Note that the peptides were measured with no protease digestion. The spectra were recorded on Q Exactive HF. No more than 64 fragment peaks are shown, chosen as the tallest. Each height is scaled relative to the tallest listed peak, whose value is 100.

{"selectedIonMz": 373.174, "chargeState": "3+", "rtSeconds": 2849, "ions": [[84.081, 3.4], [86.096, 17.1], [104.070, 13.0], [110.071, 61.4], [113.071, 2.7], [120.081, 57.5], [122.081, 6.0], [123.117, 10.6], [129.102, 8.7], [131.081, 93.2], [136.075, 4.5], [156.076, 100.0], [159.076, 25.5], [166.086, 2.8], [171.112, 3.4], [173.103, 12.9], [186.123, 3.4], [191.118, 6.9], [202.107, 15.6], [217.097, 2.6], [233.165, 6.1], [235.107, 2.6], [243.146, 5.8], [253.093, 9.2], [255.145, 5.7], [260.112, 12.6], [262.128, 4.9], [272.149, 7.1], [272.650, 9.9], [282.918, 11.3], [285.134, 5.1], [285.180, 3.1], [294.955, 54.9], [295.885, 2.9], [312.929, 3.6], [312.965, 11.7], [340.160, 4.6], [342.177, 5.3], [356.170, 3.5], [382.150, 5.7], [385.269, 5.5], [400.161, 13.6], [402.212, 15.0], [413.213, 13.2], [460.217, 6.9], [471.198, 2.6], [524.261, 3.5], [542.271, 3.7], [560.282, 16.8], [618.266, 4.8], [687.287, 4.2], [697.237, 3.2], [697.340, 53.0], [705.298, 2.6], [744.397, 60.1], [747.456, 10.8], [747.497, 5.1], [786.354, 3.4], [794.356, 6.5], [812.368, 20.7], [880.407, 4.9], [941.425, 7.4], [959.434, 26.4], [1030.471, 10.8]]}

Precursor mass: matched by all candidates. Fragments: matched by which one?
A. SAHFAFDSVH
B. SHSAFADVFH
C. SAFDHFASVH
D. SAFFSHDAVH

C; SAFDHFASVH. Matches (b and y ions) = 6 for A, 3 for B, 11 for C and 6 for D.

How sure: high, 99%
Marked peaks:
imm(H): 110.071
imm(F): 120.081
a(2): 131.081
y(1): 156.076
b(2): 159.076
int(DH): 253.093
y(2): 255.145
int(HF): 285.134
y(3): 342.177
int(HFA): 356.170
int(FDH): 400.161
y(4): 413.213
int(AFDH): 471.198
y(5)-H2O: 542.271
y(5): 560.282
b(6)-H2O: 687.287
y(6): 697.340
b(6): 705.298
y(7)-H2O: 794.356
y(7): 812.368
y(8)-H2O: 941.425
y(8): 959.434
y(9): 1030.471